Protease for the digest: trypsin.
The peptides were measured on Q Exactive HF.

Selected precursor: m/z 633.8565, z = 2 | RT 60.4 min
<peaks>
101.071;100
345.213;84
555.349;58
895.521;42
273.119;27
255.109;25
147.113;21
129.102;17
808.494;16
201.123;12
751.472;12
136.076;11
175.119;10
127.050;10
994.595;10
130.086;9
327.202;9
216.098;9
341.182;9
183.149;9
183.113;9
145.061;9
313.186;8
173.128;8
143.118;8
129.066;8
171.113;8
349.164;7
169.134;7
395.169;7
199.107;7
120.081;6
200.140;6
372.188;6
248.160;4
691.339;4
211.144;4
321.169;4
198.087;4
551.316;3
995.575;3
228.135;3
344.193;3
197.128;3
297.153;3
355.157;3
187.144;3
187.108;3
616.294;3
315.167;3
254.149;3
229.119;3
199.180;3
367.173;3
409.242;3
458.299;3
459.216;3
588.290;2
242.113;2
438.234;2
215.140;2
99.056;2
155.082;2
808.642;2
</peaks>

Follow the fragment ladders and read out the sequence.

Precursor m/z 633.8565 at 2+ works out to 1265.698 Da neutral mass.

Series: y; read from: C-terminus; start: water plus a proton (19.018):
y1 147.113: +128.095 = K
y2 248.160: +101.047 = T
y3 345.213: +97.053 = P
y4 458.299: +113.086 = L/I
y5 555.349: +97.050 = P
y7 751.472: +196.123 = a gap that fits P + V (order open)
y8 808.494: +57.022 = G
y9 895.521: +87.027 = S
y10 994.595: +99.074 = V
Subtracting the last y ion from MH+: 272.11 = a gap that this step does not resolve

b ladder as read from the N-terminus, with a proton (1.007) as the base:
b2 145.061: +144.054 = a gap that fits G + S (order open)
b3 273.119: +128.058 = Q
b4 372.188: +99.069 = V
b5 459.216: +87.028 = S

That gives [144.054 Da]QVSG[196.123 Da]PLPTK; these steps do not settle the rest. L stands for leucine or isoleucine, which have the same mass.

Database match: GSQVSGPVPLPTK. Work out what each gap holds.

- GS: calculated 144.053, observed 144.054
- PV: calculated 196.121, observed 196.123
Calculated mass 1265.698 Da; observed 1265.698 Da.

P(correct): 99%
Fragment matches: 101.071 -> immonium Q, 127.050 -> b2-18, 129.102 -> y1-18, 130.086 -> y1-17, 145.061 -> b2, 147.113 -> y1, 155.082 -> int(GP), 169.134 -> int(PV-28), 171.113 -> int(PT-28), 183.149 -> int(PL-28), 187.108 -> int(VS), 197.128 -> int(PV), 198.087 -> int(SQ-18), 199.107 -> int(PT), 200.140 -> int(QV-28), 211.144 -> int(PL), 216.098 -> int(SQ), 228.135 -> int(QV), 242.113 -> int(SGP), 248.160 -> y2, 254.149 -> int(GPV), 255.109 -> b3-18, 273.119 -> b3, 297.153 -> int(SQV-18), 315.167 -> int(SQV), 327.202 -> y3-18, 341.182 -> int(VSGP), 344.193 -> a4, 345.213 -> y3, 355.157 -> b4-17, 372.188 -> b4, 409.242 -> int(PLPT), 458.299 -> y4, 459.216 -> b5, 555.349 -> y5, 751.472 -> y7, 808.494 -> y8, 895.521 -> y9, 994.595 -> y10